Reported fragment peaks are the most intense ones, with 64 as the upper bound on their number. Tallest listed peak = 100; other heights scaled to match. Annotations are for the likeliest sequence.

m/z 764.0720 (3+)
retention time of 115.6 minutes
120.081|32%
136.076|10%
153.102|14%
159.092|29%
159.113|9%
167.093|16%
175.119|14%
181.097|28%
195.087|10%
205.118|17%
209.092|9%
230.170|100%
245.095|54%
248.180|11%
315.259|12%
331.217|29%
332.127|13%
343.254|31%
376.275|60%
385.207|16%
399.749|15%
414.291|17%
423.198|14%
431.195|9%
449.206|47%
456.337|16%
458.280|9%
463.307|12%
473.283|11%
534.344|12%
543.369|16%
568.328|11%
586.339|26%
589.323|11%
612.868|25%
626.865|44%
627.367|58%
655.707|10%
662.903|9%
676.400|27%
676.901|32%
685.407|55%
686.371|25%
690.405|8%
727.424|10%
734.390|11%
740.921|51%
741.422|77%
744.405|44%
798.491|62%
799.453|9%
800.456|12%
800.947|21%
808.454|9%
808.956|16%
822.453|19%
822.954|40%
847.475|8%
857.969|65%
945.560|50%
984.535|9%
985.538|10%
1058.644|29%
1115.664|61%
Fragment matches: y2+ +SV (205.118) | y4+ +PM[Oxidation] (449.206) | b1+ +[TMT6plex]-T (331.217) | b4+ +PAS (586.339) | b5+ +V (685.407) | b6+ +L (798.491) | b7+ +F (945.560) | b8+ +I (1058.644) | b9+ +G (1115.664) | b10++ +H (626.865) | b11++ +V (676.400) | b12++ +E (740.921) | b13++ +Y (822.453) | y4-CH4SO+ (385.207) | y4-H2O+ (431.195) | b4-H2O+ (568.328) | PM[Oxidation]S internal (332.127) | GHVE internal (423.198) | F immonium (120.081) | Y immonium (136.076) | cleaved tag (230.170) | b10++ isotope (627.367) | b11++ isotope (676.901) | b12++ isotope (741.422)
First choice: [TMT6plex]-TPASVLFIGHVEYPTPM[Oxidation]SV
How sure: 99%
Elemental formula: C103[13C]4H165N22[15N]O30S
Error: +1.0 ppm
Intensity explained: 54%
Bond coverage: 13 of 18
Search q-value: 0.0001
Source protein: GH10112p (nec, Q7JWX3)
Protein positions: 458-476
Organism: Drosophila melanogaster
Observed mass: 2289.194 Da
Order not fixed by the main ion series: P2-S4, P14-T15, P16-M17, S18-V19

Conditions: The sample was prepared from Drosophila melanogaster. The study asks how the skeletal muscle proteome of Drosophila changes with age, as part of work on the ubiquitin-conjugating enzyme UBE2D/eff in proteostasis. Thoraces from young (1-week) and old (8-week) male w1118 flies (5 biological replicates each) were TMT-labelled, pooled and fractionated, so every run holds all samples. Thoraces (50 per sample) homogenised in 8 M urea, LysC/trypsin digestion, TMT 10-plex labelling, pooled, basic pH reverse-phase fractionation, acidic pH C18 nanoLC-MS/MS on Orbitrap Fusion, data-dependent HCD. Recorded for this sample: run type: fraction series; strain: w1118; material: thorax (skeletal muscle), male; mixed conditions: age 1 week and 8 weeks; fraction: 6. Cleaved with trypsin. MS2 spectra: HCD, acquired on Orbitrap Fusion.